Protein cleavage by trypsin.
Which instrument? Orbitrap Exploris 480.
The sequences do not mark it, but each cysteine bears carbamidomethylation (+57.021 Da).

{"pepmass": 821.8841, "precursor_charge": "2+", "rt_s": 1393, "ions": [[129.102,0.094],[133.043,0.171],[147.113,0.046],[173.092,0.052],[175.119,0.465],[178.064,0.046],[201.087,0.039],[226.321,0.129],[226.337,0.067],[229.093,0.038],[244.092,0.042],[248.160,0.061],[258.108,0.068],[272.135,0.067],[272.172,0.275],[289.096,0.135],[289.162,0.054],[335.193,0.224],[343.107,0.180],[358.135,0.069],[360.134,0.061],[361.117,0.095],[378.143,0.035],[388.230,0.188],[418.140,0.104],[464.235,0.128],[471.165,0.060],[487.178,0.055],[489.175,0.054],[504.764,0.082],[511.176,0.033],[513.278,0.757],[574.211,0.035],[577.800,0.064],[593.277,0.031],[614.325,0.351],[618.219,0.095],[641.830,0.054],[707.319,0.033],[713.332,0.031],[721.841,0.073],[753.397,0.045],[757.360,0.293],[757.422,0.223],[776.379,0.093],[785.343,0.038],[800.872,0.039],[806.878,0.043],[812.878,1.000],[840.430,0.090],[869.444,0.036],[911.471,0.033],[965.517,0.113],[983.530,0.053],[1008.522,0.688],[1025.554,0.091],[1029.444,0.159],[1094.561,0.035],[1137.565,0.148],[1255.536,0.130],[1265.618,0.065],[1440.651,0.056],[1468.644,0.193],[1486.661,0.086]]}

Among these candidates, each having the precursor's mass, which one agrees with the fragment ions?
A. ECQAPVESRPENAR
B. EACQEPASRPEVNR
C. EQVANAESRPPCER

Answer: B (EACQEPASRPEVNR). Counting the matched b and y ions gives 6 for A, 17 for B and 4 for C.

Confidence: near certain
Ions assigned: y(1) 175.119 | y(2) 289.162 | y(3) 388.230 | y(5) 614.325 | y(9) 1025.554 | y(9)(2+) 513.278 | y(10)(2+) 577.800 | y(11)(2+) 641.830 | y(12)(2+) 721.841 | y(13)(2+) 757.360 | b(2) 201.087 | b(3) 361.117 | b(4) 489.175 | b(5) 618.219 | b(9) 1029.444 | b(11) 1255.536 | b(13) 1468.644 | y(2)-NH3 272.135 | y(6)-NH3 753.397 | y(7)-NH3 840.430 | y(8)-NH3 911.471 | y(9)-NH3 1008.522 | y(9)-NH3(2+) 504.764 | y(10)-NH3 1137.565 | y(11)-NH3 1265.618 | y(12)-NH3(2+) 713.332 | b(3)-H2O 343.107 | b(4)-H2O 471.165 | a(2) 173.092 | a(13) 1440.651 | parent-H2O(2+) 812.878 | internal QE 258.108 | internal CQ 289.096 | internal ACQ 360.134 | internal CQE 418.140 | immonium C(cam) 133.043